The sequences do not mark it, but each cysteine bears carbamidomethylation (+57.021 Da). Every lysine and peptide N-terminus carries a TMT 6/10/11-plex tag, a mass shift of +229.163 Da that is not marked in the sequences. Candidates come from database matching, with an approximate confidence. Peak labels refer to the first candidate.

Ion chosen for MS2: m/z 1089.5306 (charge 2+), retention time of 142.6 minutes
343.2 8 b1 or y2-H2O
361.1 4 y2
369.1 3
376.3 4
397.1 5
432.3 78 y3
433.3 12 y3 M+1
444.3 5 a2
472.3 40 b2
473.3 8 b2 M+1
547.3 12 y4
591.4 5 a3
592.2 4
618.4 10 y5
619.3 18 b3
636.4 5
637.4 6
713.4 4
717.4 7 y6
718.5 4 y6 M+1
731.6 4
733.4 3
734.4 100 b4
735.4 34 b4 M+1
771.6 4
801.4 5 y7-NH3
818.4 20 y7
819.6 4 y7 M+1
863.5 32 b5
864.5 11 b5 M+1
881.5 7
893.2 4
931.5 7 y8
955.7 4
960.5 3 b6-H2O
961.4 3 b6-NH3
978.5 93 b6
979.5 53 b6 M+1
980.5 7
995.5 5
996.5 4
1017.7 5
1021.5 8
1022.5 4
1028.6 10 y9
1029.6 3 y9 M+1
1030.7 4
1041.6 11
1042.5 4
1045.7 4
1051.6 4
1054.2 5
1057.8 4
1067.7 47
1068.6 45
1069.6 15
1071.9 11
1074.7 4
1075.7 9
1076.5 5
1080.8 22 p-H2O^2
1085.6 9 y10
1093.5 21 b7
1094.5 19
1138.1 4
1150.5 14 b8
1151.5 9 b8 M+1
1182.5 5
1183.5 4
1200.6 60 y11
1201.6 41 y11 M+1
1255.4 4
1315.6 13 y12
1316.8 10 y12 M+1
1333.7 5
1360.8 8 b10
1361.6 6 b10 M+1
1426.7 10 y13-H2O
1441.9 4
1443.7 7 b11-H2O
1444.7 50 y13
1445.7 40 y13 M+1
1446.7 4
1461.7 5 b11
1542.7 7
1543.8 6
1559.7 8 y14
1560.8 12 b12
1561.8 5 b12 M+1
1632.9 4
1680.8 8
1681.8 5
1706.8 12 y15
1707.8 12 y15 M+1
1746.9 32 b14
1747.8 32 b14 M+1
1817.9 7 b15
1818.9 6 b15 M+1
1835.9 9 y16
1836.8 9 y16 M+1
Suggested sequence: IEFDEDDGPITVADAWR
Confidence: very high
Molecular formula: C94[13C]4H145N22[15N]O33 | Monoisotopic mass: 2177.0480 Da | Mass error: -0.6 ppm | Backbone bonds with an ion: 15 of 16 | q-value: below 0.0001 | Source protein: E3 ubiquitin-protein ligase RNF19B (RNF19B, Q6ZMZ0) | Precursor neutral mass: 2177.047 Da

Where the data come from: Species sampled: Homo sapiens. The peptides come from proteins digested with trypsin. Tandem mass spectra were obtained on Orbitrap Fusion by means of CID fragmentation. Fragment tolerance: 0.5 m/z.